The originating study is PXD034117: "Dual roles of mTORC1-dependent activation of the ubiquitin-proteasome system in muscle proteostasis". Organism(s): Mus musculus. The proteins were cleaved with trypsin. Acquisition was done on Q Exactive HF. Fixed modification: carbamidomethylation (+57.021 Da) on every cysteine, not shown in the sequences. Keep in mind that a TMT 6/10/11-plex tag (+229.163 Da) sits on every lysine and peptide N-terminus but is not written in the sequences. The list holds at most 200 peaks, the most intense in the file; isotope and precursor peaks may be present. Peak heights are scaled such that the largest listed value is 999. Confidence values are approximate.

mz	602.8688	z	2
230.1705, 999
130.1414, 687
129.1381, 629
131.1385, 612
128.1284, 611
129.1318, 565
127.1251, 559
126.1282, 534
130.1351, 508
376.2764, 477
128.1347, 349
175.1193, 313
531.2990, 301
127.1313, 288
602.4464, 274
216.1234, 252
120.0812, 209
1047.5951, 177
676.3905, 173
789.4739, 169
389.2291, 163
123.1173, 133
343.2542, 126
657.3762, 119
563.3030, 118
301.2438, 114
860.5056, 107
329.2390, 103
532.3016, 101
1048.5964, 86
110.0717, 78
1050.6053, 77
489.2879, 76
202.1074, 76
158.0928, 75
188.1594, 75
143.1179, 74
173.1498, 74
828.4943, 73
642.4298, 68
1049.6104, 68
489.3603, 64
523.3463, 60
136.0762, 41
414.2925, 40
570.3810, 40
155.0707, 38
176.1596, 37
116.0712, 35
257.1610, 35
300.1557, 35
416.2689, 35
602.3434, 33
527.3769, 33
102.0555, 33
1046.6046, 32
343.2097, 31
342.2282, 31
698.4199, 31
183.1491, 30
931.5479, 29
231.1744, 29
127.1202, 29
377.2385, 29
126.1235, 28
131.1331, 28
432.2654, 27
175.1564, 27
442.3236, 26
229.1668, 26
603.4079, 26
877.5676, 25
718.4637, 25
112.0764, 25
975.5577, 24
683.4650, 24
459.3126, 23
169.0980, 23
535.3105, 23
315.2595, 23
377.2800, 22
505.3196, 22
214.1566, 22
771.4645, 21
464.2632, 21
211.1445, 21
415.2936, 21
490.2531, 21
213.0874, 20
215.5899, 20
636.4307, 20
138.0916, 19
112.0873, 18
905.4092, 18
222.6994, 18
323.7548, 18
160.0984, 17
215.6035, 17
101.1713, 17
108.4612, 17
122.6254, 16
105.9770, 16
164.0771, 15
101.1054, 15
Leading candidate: FGELLAAVR 0.99
PTMs: only the fixed ones | Chemical formula: C53[13C]4H94N13[15N]O14 | Backbone bonds with an ion: 8 of 8 | Precursor neutral mass: 1203.723 Da
Fragment ions: 175.1193 (y1) | 416.2689 (y4) | 642.4298 (y6) | 771.4645 (y7) | 828.4943 (y8) | 377.2385 (b1) | 563.3030 (b3) | 676.3905 (b4) | 789.4739 (b5) | 860.5056 (b6) | 931.5479 (b7) | 158.0928 (y1-NH3) | 257.1610 (y2-NH3) | 535.3105 (a3) | 300.1557 (GEL internal) | 102.0555 (immonium E) | 112.0873 (immonium R-NH3) | 120.0812 (immonium F) | 230.1705 (cleaved tag) | 126.1235 (tag reporter) | 126.1282 (tag reporter) | 127.1202 (tag reporter) | 127.1251 (tag reporter) | 127.1313 (tag reporter) | 128.1284 (tag reporter) | 128.1347 (tag reporter) | 129.1318 (tag reporter) | 129.1381 (tag reporter) | 130.1351 (tag reporter) | 130.1414 (tag reporter) | 131.1331 (tag reporter) | 131.1385 (tag reporter) | 231.1744 (cleaved tag M+1)